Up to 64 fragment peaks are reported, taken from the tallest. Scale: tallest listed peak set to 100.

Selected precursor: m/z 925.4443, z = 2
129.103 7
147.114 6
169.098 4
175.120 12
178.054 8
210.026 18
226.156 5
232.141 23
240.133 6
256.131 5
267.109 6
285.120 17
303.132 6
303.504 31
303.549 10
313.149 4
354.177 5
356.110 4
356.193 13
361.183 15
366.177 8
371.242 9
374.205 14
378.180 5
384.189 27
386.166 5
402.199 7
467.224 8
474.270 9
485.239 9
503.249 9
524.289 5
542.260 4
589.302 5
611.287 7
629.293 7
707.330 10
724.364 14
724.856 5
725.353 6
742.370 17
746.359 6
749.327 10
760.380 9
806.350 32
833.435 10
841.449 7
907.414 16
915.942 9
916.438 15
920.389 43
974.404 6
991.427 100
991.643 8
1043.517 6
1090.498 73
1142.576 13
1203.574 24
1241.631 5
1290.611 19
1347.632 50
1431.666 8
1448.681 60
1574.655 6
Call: AGSSVTGSLVANGC(cam)DIEGR
Probability: 99%
PTMs: carbamidomethylation on C14; Chemical formula: C73H124N24O30S; Calculated mass: 1848.8636 Da; Cleavages seen: 15 of 18; Neutral mass: 1848.874 Da; Order not shown by the fragments: A1-S4
Peak assignments: 175.120 = y1, 232.141 = y2, 285.120 = b4-H2O, 303.132 = b4, 361.183 = y3, 374.205 = a5, 384.189 = b5-H2O, 402.199 = b5, 474.270 = y4, 485.239 = b6-H2O, 503.249 = b6, 542.260 = b7-H2O, 589.302 = y5, 629.293 = b8-H2O, 742.370 = b9-H2O, 749.327 = y6, 760.380 = b9, 806.350 = y7, 841.449 = b10-H2O, 916.438 = parent-H2O^2+, 920.389 = y8, 974.404 = y9-NH3, 991.427 = y9, 1090.498 = y10, 1203.574 = y11, 1290.611 = y12, 1347.632 = y13, 1431.666 = y14-NH3, 1448.681 = y14

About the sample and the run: Derived from Cohnella sp. Proteins were proteolysed with trypsin. Recorded with HCD fragmentation (instrument: Q Exactive HF).